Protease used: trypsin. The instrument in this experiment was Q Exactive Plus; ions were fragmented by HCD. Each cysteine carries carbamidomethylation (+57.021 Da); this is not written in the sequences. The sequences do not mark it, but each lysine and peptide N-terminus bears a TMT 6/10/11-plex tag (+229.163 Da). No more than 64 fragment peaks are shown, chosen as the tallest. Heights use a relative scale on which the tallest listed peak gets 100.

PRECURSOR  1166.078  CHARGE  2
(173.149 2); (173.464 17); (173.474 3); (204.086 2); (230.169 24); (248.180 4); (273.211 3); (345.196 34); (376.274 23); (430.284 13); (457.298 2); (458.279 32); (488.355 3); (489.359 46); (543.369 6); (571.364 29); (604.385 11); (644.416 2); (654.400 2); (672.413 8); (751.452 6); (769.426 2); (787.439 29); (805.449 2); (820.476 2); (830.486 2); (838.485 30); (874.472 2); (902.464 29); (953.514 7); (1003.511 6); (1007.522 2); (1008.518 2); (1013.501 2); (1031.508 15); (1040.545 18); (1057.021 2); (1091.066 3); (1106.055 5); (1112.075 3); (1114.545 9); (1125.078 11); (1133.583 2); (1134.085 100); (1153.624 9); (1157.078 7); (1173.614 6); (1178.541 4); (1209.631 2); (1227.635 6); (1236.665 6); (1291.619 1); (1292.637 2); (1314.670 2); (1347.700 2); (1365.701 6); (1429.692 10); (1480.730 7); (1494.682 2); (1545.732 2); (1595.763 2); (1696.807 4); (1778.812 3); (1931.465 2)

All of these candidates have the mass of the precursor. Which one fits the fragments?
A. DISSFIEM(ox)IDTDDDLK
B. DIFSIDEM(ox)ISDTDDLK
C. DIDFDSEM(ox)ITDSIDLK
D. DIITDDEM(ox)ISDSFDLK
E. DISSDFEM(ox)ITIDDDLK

(D)

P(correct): 90%
Fragment ions:
230.169 tag ion
345.196 b1
376.274 y1
430.284 a2
458.279 b2
489.359 y2
543.369 a3
571.364 b3
604.385 y3
644.416 a4
654.400 b4-H2O
672.413 b4
751.452 y4
769.426 b5-H2O
787.439 b5
820.476 y5-H2O
838.485 y5
874.472 a6
902.464 b6
953.514 y6
1003.511 a7
1013.501 b7-H2O
1031.508 b7
1040.545 y7
1114.545 b8-CH4SO
1134.085 precursor-CH4SO²⁺
1153.624 y8
1157.078 precursor-H2O²⁺
1178.541 b8
1227.635 b9-CH4SO
1236.665 y9-CH4SO
1291.619 b9
1365.701 y10-CH4SO
1429.692 y10
1480.730 y11-CH4SO
1595.763 y12-CH4SO
1696.807 y13-CH4SO
1778.812 b14-CH4SO